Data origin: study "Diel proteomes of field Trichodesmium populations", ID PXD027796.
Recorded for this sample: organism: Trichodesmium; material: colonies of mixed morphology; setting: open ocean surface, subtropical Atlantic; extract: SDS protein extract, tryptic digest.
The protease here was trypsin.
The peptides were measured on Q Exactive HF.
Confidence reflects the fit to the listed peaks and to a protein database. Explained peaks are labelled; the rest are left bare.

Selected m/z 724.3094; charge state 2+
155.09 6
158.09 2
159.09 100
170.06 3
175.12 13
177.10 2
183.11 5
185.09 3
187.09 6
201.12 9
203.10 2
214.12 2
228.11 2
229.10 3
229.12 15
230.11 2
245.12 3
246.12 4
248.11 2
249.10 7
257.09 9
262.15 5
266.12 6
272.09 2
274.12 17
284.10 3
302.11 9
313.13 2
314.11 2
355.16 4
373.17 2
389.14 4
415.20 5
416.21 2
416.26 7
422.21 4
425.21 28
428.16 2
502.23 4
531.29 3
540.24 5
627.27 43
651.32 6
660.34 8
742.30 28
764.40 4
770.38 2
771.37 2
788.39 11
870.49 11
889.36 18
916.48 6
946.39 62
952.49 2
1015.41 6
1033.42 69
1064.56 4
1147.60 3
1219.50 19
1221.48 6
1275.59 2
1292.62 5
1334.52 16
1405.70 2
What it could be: unknown
Observed mass: 1446.604 Da